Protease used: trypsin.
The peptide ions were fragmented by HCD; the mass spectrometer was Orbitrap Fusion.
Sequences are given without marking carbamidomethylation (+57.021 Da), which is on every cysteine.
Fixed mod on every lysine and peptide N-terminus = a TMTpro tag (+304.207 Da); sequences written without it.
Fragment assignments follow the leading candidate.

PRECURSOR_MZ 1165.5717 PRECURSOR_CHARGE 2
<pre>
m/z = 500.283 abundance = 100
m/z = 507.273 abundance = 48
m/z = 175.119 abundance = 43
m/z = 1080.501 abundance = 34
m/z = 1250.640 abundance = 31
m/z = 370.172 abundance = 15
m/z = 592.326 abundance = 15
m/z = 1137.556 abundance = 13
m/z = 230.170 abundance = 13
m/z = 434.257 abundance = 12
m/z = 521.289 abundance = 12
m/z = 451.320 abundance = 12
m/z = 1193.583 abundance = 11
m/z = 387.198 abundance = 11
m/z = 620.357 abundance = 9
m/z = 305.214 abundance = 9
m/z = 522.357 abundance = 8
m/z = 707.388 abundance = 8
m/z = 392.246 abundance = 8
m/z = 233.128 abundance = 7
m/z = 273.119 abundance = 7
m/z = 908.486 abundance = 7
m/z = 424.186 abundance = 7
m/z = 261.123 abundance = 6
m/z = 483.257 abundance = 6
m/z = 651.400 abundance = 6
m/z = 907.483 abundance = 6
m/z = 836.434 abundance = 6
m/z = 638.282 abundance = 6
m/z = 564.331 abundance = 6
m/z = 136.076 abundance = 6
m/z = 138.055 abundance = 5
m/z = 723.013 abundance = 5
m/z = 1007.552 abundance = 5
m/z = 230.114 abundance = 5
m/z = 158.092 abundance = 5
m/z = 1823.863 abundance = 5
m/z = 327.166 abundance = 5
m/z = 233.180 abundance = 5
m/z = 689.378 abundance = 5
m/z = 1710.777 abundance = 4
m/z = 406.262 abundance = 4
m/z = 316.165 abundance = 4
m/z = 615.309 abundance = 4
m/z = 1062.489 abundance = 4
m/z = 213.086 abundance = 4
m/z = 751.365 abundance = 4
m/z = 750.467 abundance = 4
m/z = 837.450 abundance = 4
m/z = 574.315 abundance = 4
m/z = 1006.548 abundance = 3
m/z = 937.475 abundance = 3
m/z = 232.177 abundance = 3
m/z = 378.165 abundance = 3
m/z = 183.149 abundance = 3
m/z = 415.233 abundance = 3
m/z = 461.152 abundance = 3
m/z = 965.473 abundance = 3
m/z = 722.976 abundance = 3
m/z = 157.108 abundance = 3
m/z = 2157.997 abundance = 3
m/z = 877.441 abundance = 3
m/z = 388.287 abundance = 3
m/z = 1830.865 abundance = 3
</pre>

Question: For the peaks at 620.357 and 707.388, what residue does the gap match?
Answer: The spacing of 87.031 matches serine (S), whose residue mass is 87.032.

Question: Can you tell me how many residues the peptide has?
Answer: 17 residues in total.

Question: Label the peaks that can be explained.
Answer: 136.076 -> immonium Y | 157.108 -> y1-H2O+ | 158.092 -> y1-NH3+ | 175.119 -> y1+ | 213.086 -> PD internal | 233.128 -> PY-CO internal | 261.123 -> PY internal | 273.119 -> y2-NH3+ | 305.214 -> intact tag | 370.172 -> y3-NH3+ | 378.165 -> YVD internal | 387.198 -> y3+ | 392.246 -> b1+ | 424.186 -> PYY internal | 461.152 -> SEED internal | 483.257 -> y4-NH3+ | 500.283 -> y4+ | 507.273 -> b2+ | 615.309 -> y5+ | 620.357 -> b3+ | 638.282 -> PYYVD internal | 689.378 -> b4-H2O+ | 707.388 -> b4+ | 751.365 -> PYYVDL internal | 836.434 -> b5+ | 877.441 -> y7+ | 937.475 -> a6+ | 965.473 -> b6+ | 1062.489 -> b7-H2O+ | 1080.501 -> b7+ | 1137.556 -> y9+ | 1193.583 -> b8+ | 1250.640 -> y10+ | 1710.777 -> y14+ | 1823.863 -> y15+ | 1830.865 -> b13+

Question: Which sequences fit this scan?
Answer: {"SDLSEEDLPYYVDLPDR": 0.99}